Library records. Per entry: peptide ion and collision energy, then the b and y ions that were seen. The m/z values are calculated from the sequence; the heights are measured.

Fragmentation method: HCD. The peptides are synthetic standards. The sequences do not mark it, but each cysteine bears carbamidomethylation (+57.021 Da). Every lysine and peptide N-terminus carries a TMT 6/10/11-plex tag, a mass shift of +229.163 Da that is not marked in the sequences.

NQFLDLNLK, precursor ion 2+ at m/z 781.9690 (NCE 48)
344.213 1.00 [b1];
376.276 0.50 [y1];
472.272 0.98 [b2];
489.360 0.26 [y2];
603.403 0.14 [y3];
619.340 0.46 [b3];
716.487 0.14 [y4];
732.424 0.13 [b4];
831.514 0.07 [y5];
847.451 0.70 [b5];
944.598 0.07 [y6];
960.535 0.07 [b6]

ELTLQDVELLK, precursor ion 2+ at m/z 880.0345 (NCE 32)
359.213 0.69 [b1];
376.276 0.95 [y1];
472.297 0.52 [b2];
473.295 0.05 [y6++];
489.360 0.45 [y2];
573.345 0.63 [b3];
602.444 0.45 [y3];
686.429 0.45 [b4];
731.486 0.42 [y4];
814.487 0.39 [b5];
830.555 0.76 [y5];
929.514 1.00 [b6];
945.582 0.45 [y6];
1028.583 0.30 [b7];
1073.640 0.50 [y7];
1157.625 0.52 [b8];
1186.724 0.34 [y8];
1270.709 0.41 [b9];
1287.772 0.40 [y9];
1383.793 0.31 [b10];
1400.856 0.32 [y10]

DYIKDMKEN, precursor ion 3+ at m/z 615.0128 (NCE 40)
133.061 0.12 [y1];
345.197 1.00 [b1];
489.805 0.06 [b4++];
508.260 0.33 [b2];
547.318 0.58 [b5++];
611.847 0.04 [y6++];
612.839 0.08 [b6++];
619.361 0.10 [y3];
621.345 0.26 [b3];
668.389 0.03 [y7++];
749.921 0.18 [y8++];
750.402 0.29 [y4];
865.429 0.09 [y5];
1093.629 0.05 [b5]

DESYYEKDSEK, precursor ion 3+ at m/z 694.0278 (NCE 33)
345.197 0.27 [b1];
376.276 0.29 [y1];
474.240 0.24 [b2];
505.318 0.06 [y2];
532.821 0.46 [y5++];
561.272 0.10 [b3];
592.350 0.68 [y3];
597.343 0.12 [y6++];
678.874 0.18 [y7++];
687.353 0.17 [b7++];
707.377 0.14 [y4];
724.335 0.10 [b4];
744.867 1.00 [b8++];
760.406 0.11 [y8++];
788.383 0.05 [b9++];
803.922 0.27 [y9++];
852.904 0.13 [b10++];
868.443 0.18 [y10++];
887.398 0.04 [b5];
1016.441 0.09 [b6]

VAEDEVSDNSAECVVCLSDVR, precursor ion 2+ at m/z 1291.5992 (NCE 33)
175.119 0.20 [y1];
274.187 1.00 [y2];
329.239 0.37 [b1];
389.214 0.03 [y3];
400.276 0.17 [b2];
476.246 0.10 [y4];
529.318 0.17 [b3];
589.330 0.07 [y5];
644.345 0.53 [b4];
749.361 0.13 [y6];
773.388 0.27 [b5];
848.429 0.07 [y7];
872.456 0.27 [b6];
959.488 0.07 [b7];
1074.515 0.23 [b8];
1107.529 0.07 [y9];
1188.558 0.07 [b9];
1236.571 0.07 [y10];
1275.590 0.03 [b10];
1394.640 0.03 [y12];
1508.683 0.10 [y13]

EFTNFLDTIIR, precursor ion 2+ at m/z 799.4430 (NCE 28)
175.119 0.28 [y1];
288.203 0.03 [y2];
359.213 0.24 [b1];
401.287 0.02 [y3];
502.335 1.00 [y4];
506.281 0.10 [b2];
607.329 0.06 [b3];
617.362 0.05 [y5];
721.372 0.07 [b4];
730.446 0.04 [y6];
868.440 0.10 [b5];
877.514 0.04 [y7];
981.524 0.04 [b6];
991.557 0.06 [y8];
1092.605 0.09 [y9];
1096.551 0.53 [b7];
1197.599 0.08 [b8];
1239.673 0.14 [y10];
1310.683 0.05 [b9];
1423.767 0.07 [b10]